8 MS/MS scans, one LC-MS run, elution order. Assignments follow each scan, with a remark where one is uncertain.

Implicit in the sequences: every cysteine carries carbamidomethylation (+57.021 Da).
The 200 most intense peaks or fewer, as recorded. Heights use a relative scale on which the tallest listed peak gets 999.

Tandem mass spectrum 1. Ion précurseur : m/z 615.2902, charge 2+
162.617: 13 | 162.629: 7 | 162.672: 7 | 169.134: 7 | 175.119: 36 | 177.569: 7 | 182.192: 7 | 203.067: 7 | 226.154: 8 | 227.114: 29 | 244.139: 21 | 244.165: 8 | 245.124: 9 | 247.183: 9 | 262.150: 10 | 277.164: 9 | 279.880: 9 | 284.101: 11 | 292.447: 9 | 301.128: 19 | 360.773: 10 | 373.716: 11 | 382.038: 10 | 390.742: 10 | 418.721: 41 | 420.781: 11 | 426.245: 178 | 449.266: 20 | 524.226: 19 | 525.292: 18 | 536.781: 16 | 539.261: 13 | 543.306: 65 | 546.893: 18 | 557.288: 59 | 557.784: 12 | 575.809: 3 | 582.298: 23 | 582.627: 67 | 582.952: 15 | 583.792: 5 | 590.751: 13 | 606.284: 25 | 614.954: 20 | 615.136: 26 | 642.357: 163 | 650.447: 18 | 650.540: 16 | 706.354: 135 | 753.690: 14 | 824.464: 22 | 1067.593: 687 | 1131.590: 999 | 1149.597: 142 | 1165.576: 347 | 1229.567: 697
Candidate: SRLS(ph)PLSM(ox)SR (confidence 0.90)
Assigned peaks:
ion	m/z
y1	175.119
b2-NH3	227.114
b2	244.139
y2-NH3	245.124
y2	262.150
b4-H3PO4	426.245
b4	524.226
precursor-H2O++	606.284
y6-CH4SO	642.357
y6	706.354
precursor	1229.567

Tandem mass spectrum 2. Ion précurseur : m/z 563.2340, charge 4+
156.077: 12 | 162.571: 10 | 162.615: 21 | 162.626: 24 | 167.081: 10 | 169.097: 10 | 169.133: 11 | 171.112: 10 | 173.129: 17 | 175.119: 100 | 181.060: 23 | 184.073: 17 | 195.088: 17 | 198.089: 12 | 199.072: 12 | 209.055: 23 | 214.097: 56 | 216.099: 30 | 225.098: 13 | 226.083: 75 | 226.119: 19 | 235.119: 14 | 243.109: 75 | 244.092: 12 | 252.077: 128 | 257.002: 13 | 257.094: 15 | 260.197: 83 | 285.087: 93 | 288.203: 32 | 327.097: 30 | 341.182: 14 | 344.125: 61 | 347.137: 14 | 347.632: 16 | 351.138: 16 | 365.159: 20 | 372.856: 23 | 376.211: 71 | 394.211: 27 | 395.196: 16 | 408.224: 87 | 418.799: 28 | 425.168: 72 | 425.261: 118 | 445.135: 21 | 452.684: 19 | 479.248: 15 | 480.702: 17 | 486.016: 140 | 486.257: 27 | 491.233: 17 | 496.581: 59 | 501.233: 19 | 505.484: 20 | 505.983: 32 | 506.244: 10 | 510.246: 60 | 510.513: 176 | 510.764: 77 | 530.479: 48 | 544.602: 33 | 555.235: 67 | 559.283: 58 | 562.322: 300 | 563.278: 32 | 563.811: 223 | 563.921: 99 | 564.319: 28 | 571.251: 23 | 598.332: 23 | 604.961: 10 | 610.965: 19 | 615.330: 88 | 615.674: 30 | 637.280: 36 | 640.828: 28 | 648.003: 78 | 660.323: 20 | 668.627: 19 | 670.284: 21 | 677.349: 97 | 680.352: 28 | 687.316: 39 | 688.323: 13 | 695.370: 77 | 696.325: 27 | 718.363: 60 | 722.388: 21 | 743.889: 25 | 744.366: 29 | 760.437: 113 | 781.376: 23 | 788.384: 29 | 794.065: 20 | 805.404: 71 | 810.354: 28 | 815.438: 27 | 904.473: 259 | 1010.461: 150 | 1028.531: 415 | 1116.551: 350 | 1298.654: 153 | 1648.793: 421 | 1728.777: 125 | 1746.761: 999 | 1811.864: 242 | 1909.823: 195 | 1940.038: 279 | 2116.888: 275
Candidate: NQYGS(ph)SHS(ph)LPDVQDHHIR (confidence 0.55); or NQYGSS(ph)HS(ph)LPDVQDHHIR (confidence 0.30); or NQY(ph)GSSHS(ph)LPDVQDHHIR (confidence 0.10)
The doubt is over which residue is modified.
Assigned peaks, taking the likeliest candidate:
ion	m/z
y1	175.119
b2-H2O	225.098
b2-NH3	226.083
b2	243.109
y2	288.203
y9+++	372.856
y3	425.261
y8++	510.246
y10++	615.330
y5-NH3	660.323
y5	677.349
y12-H3PO4++	718.363
y6-NH3	788.384
y6	805.404
y7	904.473
y9	1116.551
y11-H3PO4	1298.654
y15-H3PO4	1746.761
y16-H3PO4	1909.823

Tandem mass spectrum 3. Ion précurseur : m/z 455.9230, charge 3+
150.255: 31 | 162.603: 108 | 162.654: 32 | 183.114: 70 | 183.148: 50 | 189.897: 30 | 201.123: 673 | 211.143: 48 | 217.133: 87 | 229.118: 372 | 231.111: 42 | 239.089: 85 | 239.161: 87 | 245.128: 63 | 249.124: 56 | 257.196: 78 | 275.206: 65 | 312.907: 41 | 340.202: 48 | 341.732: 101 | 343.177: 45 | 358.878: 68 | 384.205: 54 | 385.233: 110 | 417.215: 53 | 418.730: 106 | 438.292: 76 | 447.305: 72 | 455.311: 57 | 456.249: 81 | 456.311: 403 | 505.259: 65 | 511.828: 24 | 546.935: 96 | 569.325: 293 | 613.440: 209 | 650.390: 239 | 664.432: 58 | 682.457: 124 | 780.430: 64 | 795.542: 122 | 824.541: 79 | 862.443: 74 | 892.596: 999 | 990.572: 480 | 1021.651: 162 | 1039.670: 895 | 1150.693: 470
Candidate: VEFPLS(ph)PLKKK (confidence 0.99)
Assigned peaks:
ion	m/z
int PL-CO	183.148
a2	201.123
int PL	211.143
int FP-CO	217.133
b2	229.118
int FP	245.128
y2-H2O	257.196
y2	275.206
y6-H3PO4++	341.732
y9++	569.325
y5	613.440
y6-H3PO4	682.457
y6	780.430
y7-H3PO4	795.542
y8-H3PO4	892.596
y8	990.572
y9-H3PO4	1039.670

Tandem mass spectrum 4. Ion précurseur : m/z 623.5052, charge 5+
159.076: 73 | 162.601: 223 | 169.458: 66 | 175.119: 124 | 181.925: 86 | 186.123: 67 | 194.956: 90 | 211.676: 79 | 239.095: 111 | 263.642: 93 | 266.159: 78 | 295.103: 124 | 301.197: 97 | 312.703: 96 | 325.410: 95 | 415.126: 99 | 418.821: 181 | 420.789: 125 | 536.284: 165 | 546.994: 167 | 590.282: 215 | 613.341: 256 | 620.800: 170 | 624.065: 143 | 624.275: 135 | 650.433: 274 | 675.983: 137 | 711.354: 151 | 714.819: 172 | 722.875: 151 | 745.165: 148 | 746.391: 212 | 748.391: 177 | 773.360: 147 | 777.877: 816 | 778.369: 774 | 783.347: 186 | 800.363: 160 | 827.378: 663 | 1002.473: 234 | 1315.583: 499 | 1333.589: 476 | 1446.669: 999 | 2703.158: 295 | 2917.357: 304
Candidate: HKPPEHGGFDSGSLISGVAHTTQCPLNNR (confidence 0.90)
Assigned peaks:
ion	m/z
y1	175.119
b2	266.159
y5	613.341
y10++	620.800
y6	773.360
y14++	777.877
y8	1002.473
b13-H2O	1315.583
b13	1333.589
b14	1446.669

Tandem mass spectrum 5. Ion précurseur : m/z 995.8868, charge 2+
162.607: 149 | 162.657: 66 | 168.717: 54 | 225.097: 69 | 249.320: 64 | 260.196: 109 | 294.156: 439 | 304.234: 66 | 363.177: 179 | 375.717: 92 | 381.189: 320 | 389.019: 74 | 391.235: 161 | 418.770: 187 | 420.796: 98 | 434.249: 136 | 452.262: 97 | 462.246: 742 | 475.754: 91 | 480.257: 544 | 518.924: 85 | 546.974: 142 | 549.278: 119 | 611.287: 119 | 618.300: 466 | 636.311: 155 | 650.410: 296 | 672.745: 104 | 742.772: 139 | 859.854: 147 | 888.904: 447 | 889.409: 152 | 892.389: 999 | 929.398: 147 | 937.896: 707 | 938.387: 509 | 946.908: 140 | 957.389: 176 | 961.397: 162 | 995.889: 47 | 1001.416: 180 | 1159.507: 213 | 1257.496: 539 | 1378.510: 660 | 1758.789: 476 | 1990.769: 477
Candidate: VGHSVSS(ph)PTS(ph)PCEDMIK (confidence 0.60); or VGHSVS(ph)SPTS(ph)PCEDMIK (confidence 0.35)
The doubt is over which residue is modified.
Assigned peaks, taking the likeliest candidate:
ion	m/z
int HS	225.097
y2	260.196
b3	294.156
b4-H2O	363.177
b4	381.189
y3	391.235
a5	452.262
b5-H2O	462.246
b5	480.257
b6-H2O	549.278
b7-H3PO4	636.311
y7	892.389
precursor-H3PO4++	946.908
precursor++	995.889
b10-H3PO4	1001.416
y10-H3PO4	1159.507
y10	1257.496
precursor	1990.769

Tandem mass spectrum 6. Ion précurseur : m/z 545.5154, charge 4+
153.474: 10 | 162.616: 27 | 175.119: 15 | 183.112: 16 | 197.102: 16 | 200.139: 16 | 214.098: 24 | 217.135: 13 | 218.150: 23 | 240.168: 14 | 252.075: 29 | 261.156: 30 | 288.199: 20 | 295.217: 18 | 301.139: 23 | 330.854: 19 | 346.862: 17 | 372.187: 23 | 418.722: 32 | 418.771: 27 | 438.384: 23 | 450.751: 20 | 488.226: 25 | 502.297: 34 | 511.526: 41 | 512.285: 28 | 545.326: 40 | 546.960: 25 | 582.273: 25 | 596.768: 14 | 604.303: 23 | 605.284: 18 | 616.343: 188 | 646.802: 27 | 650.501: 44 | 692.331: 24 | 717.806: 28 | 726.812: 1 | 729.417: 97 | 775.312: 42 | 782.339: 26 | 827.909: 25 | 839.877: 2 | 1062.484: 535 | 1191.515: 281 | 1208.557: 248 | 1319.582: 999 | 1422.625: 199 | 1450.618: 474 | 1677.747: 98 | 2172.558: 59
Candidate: GRMSMREVDEQMLNIQNK (confidence 0.90)
Assigned peaks:
ion	m/z
b2-NH3	197.102
y2	261.156
y3-NH3	372.187
y4	502.297
y5	616.343
y6	729.417
b9	1062.484
b10	1191.515
b11	1319.582
a12	1422.625
b12	1450.618
b14	1677.747

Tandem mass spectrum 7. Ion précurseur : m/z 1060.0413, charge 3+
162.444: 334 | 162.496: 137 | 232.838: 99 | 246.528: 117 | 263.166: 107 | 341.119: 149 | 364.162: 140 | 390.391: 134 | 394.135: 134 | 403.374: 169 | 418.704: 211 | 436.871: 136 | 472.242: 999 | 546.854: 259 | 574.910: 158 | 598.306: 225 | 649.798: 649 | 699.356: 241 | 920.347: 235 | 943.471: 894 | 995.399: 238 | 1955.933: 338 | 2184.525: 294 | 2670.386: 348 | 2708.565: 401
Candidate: no peptide assigned

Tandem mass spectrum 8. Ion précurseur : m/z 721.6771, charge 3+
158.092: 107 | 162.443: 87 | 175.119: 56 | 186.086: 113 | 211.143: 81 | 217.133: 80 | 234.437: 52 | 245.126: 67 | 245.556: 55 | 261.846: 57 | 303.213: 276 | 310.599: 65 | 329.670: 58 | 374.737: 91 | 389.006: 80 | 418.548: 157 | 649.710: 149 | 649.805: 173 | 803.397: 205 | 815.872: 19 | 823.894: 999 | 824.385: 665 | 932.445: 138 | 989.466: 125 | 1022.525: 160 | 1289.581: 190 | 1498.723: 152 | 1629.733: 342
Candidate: NAMSLPFLNNEEGQEGEKR (confidence 0.90)
Assigned peaks:
ion	m/z
a2	158.092
y1	175.119
b2	186.086
int LP	211.143
int PF-CO	217.133
int PF	245.126
y2	303.213
y7	803.397
y14++	823.894
y8	932.445
y17++	989.466
y11	1289.581
y14-NH3	1629.733

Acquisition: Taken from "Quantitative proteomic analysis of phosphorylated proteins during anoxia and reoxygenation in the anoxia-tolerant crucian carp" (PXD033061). Material from Carassius carassius was analysed. Conditions of this sample: material: brain; extract: phosphopeptides (TiO2 enrichment). Protease: trypsin. Spectra from Q Exactive.